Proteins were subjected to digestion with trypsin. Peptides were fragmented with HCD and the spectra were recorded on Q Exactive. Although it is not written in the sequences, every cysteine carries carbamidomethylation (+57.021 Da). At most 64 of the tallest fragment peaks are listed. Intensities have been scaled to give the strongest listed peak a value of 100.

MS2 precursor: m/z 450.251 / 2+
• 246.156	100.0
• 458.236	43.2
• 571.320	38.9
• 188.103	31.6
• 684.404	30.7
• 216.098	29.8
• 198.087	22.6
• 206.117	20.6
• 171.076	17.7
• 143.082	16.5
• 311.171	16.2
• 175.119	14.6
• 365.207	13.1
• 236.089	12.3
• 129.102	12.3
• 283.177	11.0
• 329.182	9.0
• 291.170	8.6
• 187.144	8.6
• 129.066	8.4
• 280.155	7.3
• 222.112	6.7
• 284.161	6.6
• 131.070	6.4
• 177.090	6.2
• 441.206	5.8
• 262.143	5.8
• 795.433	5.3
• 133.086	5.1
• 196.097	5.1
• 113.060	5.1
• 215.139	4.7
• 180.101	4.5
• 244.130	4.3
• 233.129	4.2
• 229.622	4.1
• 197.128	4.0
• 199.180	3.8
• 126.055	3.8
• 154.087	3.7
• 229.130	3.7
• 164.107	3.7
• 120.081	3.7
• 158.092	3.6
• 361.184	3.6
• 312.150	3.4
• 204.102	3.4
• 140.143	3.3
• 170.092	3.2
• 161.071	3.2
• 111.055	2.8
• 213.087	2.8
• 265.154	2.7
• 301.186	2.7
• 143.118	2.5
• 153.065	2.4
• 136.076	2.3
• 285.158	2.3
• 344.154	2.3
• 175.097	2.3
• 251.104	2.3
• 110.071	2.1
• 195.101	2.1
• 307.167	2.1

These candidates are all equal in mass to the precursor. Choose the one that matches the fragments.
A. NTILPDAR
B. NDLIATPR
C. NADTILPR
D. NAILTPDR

Answer A: NTILPDAR. Ion matches (b and y): 9 for A, 1 for B, 1 for C and 1 for D.

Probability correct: 0.99
Peak assignments: 175.119 is y1, 246.156 is y2, 361.184 is y3, 458.236 is y4, 229.622 is y4++, 571.320 is y5, 684.404 is y6, 216.098 is b2, 329.182 is b3, 158.092 is y1-NH3, 229.130 is y2-NH3, 344.154 is y3-NH3, 441.206 is y4-NH3, 198.087 is b2-H2O, 311.171 is b3-H2O, 188.103 is a2, 301.186 is a3, 187.144 is internal TI-CO, 197.128 is internal TI-H2O, 213.087 is internal PD, 215.139 is internal TI